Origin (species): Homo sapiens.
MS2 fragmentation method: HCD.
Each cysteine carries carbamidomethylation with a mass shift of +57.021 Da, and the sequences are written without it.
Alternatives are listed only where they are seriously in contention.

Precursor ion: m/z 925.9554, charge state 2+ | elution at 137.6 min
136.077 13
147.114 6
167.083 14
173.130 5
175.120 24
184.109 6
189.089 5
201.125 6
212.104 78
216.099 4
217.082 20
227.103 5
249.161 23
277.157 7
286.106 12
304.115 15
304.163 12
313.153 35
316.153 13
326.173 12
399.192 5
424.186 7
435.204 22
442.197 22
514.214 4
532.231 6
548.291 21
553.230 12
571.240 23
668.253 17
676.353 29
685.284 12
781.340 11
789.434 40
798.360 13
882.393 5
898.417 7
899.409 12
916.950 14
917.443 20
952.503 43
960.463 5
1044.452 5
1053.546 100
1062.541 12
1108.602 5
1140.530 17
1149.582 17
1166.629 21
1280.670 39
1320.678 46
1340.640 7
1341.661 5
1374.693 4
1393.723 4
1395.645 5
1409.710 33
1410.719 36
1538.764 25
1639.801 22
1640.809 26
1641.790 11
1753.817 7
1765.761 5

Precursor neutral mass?
It is 1849.896 Da, since (m/z − 1.00728) × 2 gives that value.

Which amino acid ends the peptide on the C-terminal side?
Arginine, symbol R.

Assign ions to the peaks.
175.120 = y1, 304.163 = y2, 435.204 = y3, 548.291 = y4, 676.353 = y5, 789.434 = y6, 952.503 = y7, 1053.546 = y8, 1166.629 = y9, 1280.670 = y10, 1409.710 = y11, 1538.764 = y12, 1639.801 = y13, 212.104 = b2, 313.153 = b3, 442.197 = b4, 571.240 = b5, 685.284 = b6, 798.360 = b7, 899.409 = b8, 424.186 = b4-H2O, 553.230 = b5-H2O, 668.253 = b6-NH3, 781.340 = b7-NH3, 882.393 = b8-NH3, 184.109 = a2, 916.950 = precursor-H2O²⁺, 917.443 = precursor-NH3²⁺, 216.099 = internal-NT, 249.161 = internal-YL-CO, 277.157 = internal-YL, 136.077 = imm Y, 1410.719 = y11 iso1, 1640.809 = y13 iso1

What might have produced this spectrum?
PNTEENLTYLQLMER
Reliability: secure
Not ruled out: -

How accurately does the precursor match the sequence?
Compared with the calculated m/z (925.9513), the error amounts to +4.4 ppm.

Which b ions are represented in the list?
b2, b3, b4, b5, b6, b7 and b8.

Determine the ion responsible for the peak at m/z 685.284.
What appears at m/z 685.284 is b6, namely the first 6 residues (PNTEEN), charge 1+.

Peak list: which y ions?
y1, y2, y3, y4, y5, y6, y7, y8, y9, y10, y11, y12 and y13.